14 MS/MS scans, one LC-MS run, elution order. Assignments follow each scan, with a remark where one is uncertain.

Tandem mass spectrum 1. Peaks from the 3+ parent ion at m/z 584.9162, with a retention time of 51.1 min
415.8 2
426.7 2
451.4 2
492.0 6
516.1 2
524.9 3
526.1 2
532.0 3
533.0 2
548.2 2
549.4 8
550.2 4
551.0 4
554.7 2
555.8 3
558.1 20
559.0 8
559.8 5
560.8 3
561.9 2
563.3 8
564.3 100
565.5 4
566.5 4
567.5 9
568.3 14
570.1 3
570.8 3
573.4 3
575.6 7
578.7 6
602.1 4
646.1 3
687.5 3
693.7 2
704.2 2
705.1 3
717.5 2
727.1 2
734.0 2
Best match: unknown

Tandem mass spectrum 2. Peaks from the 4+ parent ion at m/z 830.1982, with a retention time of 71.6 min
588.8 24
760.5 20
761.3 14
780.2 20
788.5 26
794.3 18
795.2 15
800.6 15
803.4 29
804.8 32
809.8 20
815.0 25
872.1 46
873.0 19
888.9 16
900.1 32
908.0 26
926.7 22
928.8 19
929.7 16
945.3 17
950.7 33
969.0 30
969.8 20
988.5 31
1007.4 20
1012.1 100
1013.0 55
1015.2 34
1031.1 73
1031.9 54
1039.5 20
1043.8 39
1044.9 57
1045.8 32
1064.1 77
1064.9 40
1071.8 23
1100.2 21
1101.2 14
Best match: no reliable match

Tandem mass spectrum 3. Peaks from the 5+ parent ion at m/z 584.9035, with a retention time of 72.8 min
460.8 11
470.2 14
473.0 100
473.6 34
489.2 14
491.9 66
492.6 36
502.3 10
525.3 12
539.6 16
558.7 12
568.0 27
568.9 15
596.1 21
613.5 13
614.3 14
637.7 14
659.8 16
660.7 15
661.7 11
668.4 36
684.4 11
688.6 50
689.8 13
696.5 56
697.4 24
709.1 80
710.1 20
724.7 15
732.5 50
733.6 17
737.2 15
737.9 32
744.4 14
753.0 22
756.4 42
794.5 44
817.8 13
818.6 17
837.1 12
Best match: VADALANAAGH[+57.0215]LDDLPGALSALSDLHAHK (20%); or VADALANAAGHLD[+57.0215]DLPGALSALSDLHAHK (5%); or VADALANAAGHLDD[+57.0215]LPGALSALSDLHAHK (5%); or anything else (70%)
The fragments leave the site open.
Peak annotations (best match): y14++ = 709.1 | y14+++ = 473.0 | y21+++ = 732.5 | b5 = 470.2 | b14++ = 696.5 | b15++ +L = 753.0

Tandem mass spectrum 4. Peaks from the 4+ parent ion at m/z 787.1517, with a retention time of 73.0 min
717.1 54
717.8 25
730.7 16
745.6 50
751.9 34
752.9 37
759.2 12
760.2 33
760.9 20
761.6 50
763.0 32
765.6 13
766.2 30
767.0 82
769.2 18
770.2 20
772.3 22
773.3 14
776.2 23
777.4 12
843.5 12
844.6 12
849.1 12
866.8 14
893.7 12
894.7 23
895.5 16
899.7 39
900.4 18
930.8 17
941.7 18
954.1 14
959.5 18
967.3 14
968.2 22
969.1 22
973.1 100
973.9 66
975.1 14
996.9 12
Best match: unknown

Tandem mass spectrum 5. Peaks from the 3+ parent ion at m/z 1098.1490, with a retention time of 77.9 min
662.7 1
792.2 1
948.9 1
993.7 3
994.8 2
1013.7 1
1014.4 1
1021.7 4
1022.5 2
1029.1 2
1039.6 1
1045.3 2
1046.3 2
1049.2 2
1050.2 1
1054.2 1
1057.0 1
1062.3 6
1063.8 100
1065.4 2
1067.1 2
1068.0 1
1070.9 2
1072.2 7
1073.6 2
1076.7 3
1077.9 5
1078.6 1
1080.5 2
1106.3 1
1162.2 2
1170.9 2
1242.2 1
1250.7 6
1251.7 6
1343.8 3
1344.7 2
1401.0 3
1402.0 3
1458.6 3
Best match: ASAFNNWC[+57.0215]EN[+0.9840]AEEDLSEPVHC[+57.0215]VSLNEIR at M+1 (55%); or ASAFN[+0.9840]NWC[+57.0215]ENAEEDLSEPVHC[+57.0215]VSLNEIR at M+1 (20%); or ASAFN[+0.9840]NWC[+57.0215]EN[+0.9840]AEEDLSEPVHC[+57.0215]VSLNEIR (5%); or anything else (20%)
The 1 Da shift has two readings: isotope or deamidation.
Peak annotations (best match): y18++ = 1049.2 | y23++ = 1401.0 | y25+++ +FN = 1021.7 | y26+++ +A = 1045.3 | b9 = 1080.5 | b9-H2O = 1062.3

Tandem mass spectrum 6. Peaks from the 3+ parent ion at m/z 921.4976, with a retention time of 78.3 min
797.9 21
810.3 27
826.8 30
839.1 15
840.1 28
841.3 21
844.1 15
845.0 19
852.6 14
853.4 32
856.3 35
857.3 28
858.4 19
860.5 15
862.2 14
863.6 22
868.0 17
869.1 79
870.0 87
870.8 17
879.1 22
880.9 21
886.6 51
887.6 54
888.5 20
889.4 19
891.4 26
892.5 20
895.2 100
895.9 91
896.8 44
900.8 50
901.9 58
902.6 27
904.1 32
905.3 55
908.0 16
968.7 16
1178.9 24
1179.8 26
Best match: not identified

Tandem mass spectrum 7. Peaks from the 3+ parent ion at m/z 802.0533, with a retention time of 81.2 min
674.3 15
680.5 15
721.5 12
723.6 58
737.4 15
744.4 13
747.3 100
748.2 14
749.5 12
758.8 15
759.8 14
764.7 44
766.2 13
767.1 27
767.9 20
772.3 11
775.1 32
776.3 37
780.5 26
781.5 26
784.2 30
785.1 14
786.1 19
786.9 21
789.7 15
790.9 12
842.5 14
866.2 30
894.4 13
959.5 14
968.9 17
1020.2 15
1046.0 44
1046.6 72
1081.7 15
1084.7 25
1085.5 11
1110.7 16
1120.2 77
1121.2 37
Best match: [+57.0215]-ARGEELDEDLFLQLTGGHEAF (30%); or ARGEELDEDLFLQLTGGH[+57.0215]EAF (10%); or anything else (60%)
The fragments leave the site open.
Peak annotations (best match): y9 = 959.5 | b18++ = 1020.2 | b19++ +E = 1084.7 | b20++ +A = 1120.2 | b20+++ = 747.3 | b12++ or b19+++ = 723.6

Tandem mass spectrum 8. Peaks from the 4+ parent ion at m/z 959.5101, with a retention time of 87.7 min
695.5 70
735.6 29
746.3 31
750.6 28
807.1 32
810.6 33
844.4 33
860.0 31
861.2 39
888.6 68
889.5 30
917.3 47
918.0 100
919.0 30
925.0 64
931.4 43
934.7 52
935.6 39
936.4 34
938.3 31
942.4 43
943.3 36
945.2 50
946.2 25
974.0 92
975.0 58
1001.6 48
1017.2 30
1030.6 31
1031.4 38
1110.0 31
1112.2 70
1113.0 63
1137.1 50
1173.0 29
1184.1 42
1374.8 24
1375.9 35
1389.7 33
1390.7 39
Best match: unassigned

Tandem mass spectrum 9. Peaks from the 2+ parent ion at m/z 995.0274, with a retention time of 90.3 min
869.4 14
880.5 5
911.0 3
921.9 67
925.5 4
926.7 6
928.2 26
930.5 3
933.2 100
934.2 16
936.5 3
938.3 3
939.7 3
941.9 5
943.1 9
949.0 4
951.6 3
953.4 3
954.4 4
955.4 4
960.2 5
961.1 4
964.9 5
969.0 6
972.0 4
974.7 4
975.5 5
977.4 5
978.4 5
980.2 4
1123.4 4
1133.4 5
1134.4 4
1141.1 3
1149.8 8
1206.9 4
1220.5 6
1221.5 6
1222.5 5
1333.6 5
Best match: NDVLTLLSSINKD[+57.0215]WWK (25%); or NDVLTLLSSINK[+57.0215]DWWK (20%); or anything else (55%)
The fragments leave the site open.
Peak annotations (best match): y6 = 933.2 | y8 +SI = 1133.4 | y9 +S = 1220.5 | y10 +L = 1333.6 | b15++ = 921.9 | y6 iso1 = 934.2 | y8 iso1 = 1134.4 | y9 iso1 = 1221.5

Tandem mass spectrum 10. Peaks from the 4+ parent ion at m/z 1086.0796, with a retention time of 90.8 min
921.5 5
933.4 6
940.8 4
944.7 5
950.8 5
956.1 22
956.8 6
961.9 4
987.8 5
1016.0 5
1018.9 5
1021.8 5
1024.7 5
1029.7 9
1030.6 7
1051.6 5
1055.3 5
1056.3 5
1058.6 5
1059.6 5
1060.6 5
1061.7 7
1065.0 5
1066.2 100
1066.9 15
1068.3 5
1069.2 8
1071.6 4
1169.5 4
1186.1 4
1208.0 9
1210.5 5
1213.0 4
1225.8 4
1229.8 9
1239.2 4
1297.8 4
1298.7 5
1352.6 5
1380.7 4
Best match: unknown

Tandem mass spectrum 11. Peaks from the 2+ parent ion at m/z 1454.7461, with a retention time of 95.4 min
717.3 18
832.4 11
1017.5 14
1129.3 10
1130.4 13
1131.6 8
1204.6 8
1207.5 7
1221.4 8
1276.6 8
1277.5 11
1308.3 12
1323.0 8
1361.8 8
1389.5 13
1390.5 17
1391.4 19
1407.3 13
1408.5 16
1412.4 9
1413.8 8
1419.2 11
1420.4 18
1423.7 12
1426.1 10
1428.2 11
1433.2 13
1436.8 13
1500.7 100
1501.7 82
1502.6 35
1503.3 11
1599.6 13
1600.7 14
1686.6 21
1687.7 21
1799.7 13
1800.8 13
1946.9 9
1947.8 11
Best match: GLYGINEDVFLSVPC[+57.0215]ILGQN[+0.9840]GISDVVK at M+1 (90%)
Residues the ladder does not order: L2-V9, P14-I16, G18-Q19, G21-K27
Peak annotations: y7 = 717.3 | y8 +N[+0.9840] = 832.4 | y10 +GQ = 1017.5 | y11 +L = 1130.4 | y14 +PC[+57.0215]I = 1500.7 | y15 +V = 1599.6 | y16 +S = 1686.6 | y17 +L = 1799.7 | y18 +F = 1946.9 | y26++ = 1426.1 | b11 = 1221.4 | b12 +S = 1308.3 | b13 +V = 1407.3 | b11-NH3 = 1204.6 | b13-H2O = 1389.5 | b13-NH3 = 1390.5 | y11 iso1 = 1131.6 | y14 iso1 = 1501.7 | y15 iso1 = 1600.7 | y16 iso1 = 1687.7 | y17 iso1 = 1800.8

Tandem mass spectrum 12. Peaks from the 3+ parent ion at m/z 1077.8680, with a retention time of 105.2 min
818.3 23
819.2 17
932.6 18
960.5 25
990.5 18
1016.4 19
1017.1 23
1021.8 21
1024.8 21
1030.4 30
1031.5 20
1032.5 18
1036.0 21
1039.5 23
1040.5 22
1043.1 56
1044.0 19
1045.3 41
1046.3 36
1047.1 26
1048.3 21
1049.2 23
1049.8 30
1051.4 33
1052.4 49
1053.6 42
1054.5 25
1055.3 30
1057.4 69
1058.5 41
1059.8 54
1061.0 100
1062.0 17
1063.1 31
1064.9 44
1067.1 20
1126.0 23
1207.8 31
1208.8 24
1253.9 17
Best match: [+57.0215]-EDPLKDLNDLAQELISSGTFNIDQIEEK (10%); or EDPLKDLNDLAQELISSGTFNID[+57.0215]QIEEK (10%); or EDPLKDLNDLAQELISSGTFNIDQIEE[+57.0215]K (5%); or EDPLKDLNDLAQELISSGTFNIDQIE[+57.0215]EK (5%); or anything else (70%)
The fragments leave the site open.
Peak annotations (best match): y20++ = 1126.0 | b19++ = 1049.2

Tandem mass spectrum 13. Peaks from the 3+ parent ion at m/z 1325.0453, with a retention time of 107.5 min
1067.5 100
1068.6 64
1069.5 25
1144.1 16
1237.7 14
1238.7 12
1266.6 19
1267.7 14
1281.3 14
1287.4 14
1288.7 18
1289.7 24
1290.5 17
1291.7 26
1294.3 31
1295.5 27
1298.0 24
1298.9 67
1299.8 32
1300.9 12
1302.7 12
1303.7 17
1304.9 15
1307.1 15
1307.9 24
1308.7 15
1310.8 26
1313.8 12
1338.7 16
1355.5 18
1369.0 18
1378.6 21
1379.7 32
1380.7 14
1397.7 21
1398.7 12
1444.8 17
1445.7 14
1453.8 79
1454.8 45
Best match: FYTDPVEAVKDIPN[+0.9840]GATLLVGGFGLC[+57.0215]GIPENLIGALLK (30%); or FYTDPVEAVKDIPNGATLLVGGFGLC[+57.0215]GIPENLIGALLK at M+1 (5%); or anything else (65%)
The 1 Da shift has two readings: isotope or deamidation.
Peak annotations (best match): y10 = 1067.5 | y12 +GI = 1237.7 | y13 +C[+57.0215] = 1397.7 | b12 = 1378.6 | b25++ = 1288.7 | b28++ +C[+57.0215]GI = 1453.8 | y10 iso1 = 1068.6 | y12 iso1 = 1238.7 | y13 iso1 = 1398.7

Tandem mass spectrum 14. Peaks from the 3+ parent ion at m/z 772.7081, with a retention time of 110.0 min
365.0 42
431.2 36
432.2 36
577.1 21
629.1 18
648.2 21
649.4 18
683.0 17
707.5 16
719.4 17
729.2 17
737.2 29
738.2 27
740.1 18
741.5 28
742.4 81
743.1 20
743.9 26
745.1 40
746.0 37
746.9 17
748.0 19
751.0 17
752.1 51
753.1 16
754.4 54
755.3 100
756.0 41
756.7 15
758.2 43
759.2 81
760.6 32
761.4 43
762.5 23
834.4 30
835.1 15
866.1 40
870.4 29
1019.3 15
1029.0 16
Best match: [+57.0215]-SDPLC[+57.0215]VLLQDVGGAWAELC[+57.0215]R (35%); or anything else (65%)
Peak annotations: y4 = 577.1 | y5 +A = 648.2 | y6 +W = 834.4 | y9 +GGA = 1019.3 | y18++ = 1029.0 | b6 = 729.2 | b16++ = 870.4 | b15++ or y15-H2O++ = 835.1

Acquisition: The peptides come from proteins digested with trypsin. Fragmentation technique: CID. Expect fragment mass errors of up to 0.5 m/z.